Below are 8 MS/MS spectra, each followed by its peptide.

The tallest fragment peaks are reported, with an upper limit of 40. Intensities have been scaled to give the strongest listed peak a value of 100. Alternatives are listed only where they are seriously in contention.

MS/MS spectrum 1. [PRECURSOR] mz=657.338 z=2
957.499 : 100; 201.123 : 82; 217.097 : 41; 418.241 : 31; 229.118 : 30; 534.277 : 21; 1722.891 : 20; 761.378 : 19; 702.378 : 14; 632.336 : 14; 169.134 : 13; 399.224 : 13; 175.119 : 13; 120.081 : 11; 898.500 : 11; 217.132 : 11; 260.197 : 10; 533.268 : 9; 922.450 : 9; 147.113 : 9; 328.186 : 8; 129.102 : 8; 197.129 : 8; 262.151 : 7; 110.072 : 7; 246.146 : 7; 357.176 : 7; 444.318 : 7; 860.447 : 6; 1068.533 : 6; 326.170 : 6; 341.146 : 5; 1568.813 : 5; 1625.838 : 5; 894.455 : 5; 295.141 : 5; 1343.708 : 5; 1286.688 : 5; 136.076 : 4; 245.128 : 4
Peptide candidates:
1) DIQPVEVDGSVR	99%
PTMs: none
Neutral mass: 1312.661 Da
What each peak is: y(9) = 957.499, a(2) = 201.123, y(4) = 418.241, b(2) = 229.118, y(10)-H2O^2 = 534.277, y(7) = 761.378, y(6) = 632.336, internal PV-CO = 169.134, y(1) = 175.119, y(5) = 533.268, internal VEV = 328.186, internal PV = 197.129, b(3) = 357.176, y(8) = 860.447, y(10)-NH3 = 1068.533, internal PVE = 326.170

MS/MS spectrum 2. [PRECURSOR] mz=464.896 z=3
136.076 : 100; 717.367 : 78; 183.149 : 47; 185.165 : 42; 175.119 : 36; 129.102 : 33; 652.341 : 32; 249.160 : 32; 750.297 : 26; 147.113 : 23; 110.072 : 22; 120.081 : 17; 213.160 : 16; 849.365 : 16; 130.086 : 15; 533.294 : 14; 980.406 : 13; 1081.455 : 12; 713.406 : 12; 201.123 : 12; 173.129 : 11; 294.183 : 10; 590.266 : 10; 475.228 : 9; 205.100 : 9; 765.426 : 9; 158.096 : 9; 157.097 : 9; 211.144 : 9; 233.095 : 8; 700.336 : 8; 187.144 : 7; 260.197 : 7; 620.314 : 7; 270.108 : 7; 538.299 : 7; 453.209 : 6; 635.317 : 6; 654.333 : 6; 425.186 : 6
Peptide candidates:
1) VLVTMVC[Carbamidomethyl]HYDR	99%
PTMs: carbamidomethylation on C7
Neutral mass: 1391.666 Da
What each peak is: imm(Y) = 136.076, a(2) = 185.165, y(1) = 175.119, y(5) = 750.297, imm(H) = 110.072, b(2) = 213.160, y(6) = 849.365, y(7) = 980.406, y(8) = 1081.455, internal VT = 201.123, internal VT-CO = 173.129, y(4) = 590.266, internal TM-CO = 205.100, internal TM = 233.095, y(3) = 453.209, y(6)^2 = 425.186

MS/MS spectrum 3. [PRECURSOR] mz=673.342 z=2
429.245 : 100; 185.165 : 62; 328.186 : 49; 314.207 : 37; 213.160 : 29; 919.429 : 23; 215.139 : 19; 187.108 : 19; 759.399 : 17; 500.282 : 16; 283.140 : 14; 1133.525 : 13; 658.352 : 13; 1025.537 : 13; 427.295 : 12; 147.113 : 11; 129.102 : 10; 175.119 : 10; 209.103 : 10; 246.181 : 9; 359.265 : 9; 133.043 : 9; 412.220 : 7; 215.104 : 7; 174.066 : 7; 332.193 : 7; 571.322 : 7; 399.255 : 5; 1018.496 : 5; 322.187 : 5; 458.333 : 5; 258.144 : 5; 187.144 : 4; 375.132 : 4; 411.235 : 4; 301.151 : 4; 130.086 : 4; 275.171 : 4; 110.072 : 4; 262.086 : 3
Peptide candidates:
1) LVDVC[Carbamidomethyl]TSAAPGQK	99%
PTMs: carbamidomethylation on C5
Neutral mass: 1344.669 Da
What each peak is: y(4) = 429.245, a(2) = 185.165, b(3) = 328.186, b(2) = 213.160, y(9) = 919.429, internal VD-CO = 187.108, y(8) = 759.399, y(5) = 500.282, internal PGQ = 283.140, y(11) = 1133.525, y(7) = 658.352, y(1) = 147.113, y(1)-H2O = 129.102, imm(C(cam)) = 133.043, y(4)-NH3 = 412.220, internal VD = 215.104, y(3) = 332.193, y(6) = 571.322, y(10) = 1018.496, y(2)-NH3 = 258.144, internal DVC[Carbamidomethyl] = 375.132, y(4)-H2O = 411.235, y(1)-NH3 = 130.086, y(2) = 275.171, internal C[Carbamidomethyl]T = 262.086

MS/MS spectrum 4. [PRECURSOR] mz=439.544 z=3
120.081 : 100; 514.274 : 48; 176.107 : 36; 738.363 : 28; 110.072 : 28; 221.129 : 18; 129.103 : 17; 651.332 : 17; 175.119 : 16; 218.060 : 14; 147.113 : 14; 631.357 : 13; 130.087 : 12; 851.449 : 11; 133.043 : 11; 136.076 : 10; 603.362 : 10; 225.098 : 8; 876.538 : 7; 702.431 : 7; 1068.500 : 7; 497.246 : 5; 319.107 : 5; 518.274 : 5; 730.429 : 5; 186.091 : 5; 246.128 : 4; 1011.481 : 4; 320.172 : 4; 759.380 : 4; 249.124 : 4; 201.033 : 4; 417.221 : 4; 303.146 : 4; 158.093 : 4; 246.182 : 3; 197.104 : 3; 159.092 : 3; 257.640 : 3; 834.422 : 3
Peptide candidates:
1) FTGC[Carbamidomethyl]ISHPNGAR	99%
PTMs: carbamidomethylation on C4
Neutral mass: 1315.610 Da
What each peak is: imm(F) = 120.081, y(5) = 514.274, y(7) = 738.363, imm(H) = 110.072, a(2) = 221.129, y(6) = 651.332, y(1) = 175.119, internal GC[Carbamidomethyl] = 218.060, y(8) = 851.449, imm(C(cam)) = 133.043, internal SH = 225.098, y(10) = 1068.500, y(5)-NH3 = 497.246, internal TGC[Carbamidomethyl] = 319.107, y(9) = 1011.481, b(2) = 249.124, y(4) = 417.221, y(1)-NH3 = 158.093, internal SH-CO = 197.104, y(5)^2 = 257.640, y(8)-NH3 = 834.422

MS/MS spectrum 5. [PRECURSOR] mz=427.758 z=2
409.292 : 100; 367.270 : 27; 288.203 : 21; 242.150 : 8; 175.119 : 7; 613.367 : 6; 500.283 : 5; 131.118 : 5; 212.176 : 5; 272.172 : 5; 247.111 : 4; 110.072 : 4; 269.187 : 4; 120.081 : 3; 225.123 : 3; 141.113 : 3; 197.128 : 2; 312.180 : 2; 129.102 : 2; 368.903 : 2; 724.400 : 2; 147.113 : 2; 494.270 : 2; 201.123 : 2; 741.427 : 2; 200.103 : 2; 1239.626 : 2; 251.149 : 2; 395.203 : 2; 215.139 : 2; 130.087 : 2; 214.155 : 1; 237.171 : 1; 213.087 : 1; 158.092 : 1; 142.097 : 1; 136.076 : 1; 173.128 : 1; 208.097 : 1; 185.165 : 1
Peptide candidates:
1) IQLPDLR	98%
PTMs: none
Neutral mass: 853.501 Da
What each peak is: y(2) = 288.203, b(2) = 242.150, y(1) = 175.119, y(5) = 613.367, y(4) = 500.283, b(2)-NH3 = 225.123, y(6)-NH3 = 724.400, y(6) = 741.427, a(2) = 214.155, y(1)-NH3 = 158.092

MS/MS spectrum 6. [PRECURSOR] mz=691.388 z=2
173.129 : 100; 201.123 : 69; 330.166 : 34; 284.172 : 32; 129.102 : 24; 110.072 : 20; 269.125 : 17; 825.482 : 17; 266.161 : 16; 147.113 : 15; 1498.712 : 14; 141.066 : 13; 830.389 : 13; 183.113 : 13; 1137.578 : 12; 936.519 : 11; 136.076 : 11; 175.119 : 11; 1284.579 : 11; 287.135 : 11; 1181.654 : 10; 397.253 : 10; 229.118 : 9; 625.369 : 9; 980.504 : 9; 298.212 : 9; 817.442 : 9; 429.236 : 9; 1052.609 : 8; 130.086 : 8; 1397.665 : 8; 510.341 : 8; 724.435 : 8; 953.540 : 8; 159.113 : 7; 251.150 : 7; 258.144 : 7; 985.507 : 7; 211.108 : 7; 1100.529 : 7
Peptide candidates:
1) TVEVQTVDIIHK	99%
PTMs: none
Neutral mass: 1380.761 Da
What each peak is: a(2) = 173.129, b(2) = 201.123, b(3) = 330.166, y(2) = 284.172, y(1)-H2O = 129.102, imm(H) = 110.072, y(7) = 825.482, y(2)-H2O = 266.161, y(1) = 147.113, b(2)-H2O = 183.113, y(8)-NH3 = 936.519, y(10) = 1181.654, y(3) = 397.253, internal VE = 229.118, y(5) = 625.369, b(4) = 429.236, y(9) = 1052.609, y(1)-NH3 = 130.086, y(4) = 510.341, y(6) = 724.435, y(8) = 953.540, internal IH = 251.150, internal VE-H2O = 211.108

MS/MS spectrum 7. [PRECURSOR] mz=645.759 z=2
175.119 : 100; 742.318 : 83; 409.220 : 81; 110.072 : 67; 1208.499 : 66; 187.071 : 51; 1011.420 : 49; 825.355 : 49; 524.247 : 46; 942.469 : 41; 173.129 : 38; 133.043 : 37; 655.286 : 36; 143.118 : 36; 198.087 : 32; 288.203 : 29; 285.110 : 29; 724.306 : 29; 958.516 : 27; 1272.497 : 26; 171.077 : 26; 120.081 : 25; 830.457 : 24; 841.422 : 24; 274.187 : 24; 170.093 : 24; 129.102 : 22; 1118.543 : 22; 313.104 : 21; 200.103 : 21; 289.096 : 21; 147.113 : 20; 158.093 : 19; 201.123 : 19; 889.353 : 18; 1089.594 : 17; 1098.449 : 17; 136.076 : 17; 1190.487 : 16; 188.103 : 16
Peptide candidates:
1) QSGEM[Oxidation]SMDSFR	99%
PTMs: oxidation on M5
Species: Spodoptera frugiperda
Neutral mass: 1289.503 Da
What each peak is: y(1) = 175.119, y(6) = 742.318, y(3) = 409.220, y(9)-CH4SO = 1011.420, y(7)-CH4SO = 825.355, y(4) = 524.247, y(5) = 655.286, b(2)-H2O = 198.087, y(6)-H2O = 724.306, imm(F) = 120.081, y(1)-NH3 = 158.093, y(7) = 889.353, y(10)-CH4SO = 1098.449, a(2) = 188.103

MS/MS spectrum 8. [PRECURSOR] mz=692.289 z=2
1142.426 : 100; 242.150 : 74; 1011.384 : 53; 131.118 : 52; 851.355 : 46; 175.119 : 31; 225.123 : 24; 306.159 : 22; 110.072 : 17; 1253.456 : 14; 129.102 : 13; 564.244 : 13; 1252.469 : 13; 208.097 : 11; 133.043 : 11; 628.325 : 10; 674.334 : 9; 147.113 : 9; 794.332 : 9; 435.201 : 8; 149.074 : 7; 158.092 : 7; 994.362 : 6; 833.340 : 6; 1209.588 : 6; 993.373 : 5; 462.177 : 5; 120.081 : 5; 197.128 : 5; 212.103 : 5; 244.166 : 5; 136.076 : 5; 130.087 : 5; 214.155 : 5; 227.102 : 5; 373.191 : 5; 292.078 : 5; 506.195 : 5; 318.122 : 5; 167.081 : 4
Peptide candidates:
1) LQMC[Carbamidomethyl]GTEEEMR	99%
PTMs: carbamidomethylation on C4
Neutral mass: 1382.563 Da
What each peak is: y(9) = 1142.426, b(2) = 242.150, y(8) = 1011.384, y(7) = 851.355, y(1) = 175.119, b(2)-NH3 = 225.123, y(2) = 306.159, y(10)-NH3 = 1253.456, y(4) = 564.244, y(10)-H2O = 1252.469, imm(C(cam)) = 133.043, y(6) = 794.332, y(3) = 435.201, y(1)-NH3 = 158.092, y(8)-NH3 = 994.362, y(7)-H2O = 833.340, y(8)-H2O = 993.373, a(2) = 214.155, b(3) = 373.191, internal MC[Carbamidomethyl] = 292.078, y(8)^2 = 506.195

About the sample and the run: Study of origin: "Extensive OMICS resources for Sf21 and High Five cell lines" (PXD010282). The study's record names Spodoptera frugiperda and Trichoplusia ni. Enzyme used for proteolysis: trypsin. Processing: isotope clusters collapsed and converted to charge 1; other peaks left as measured.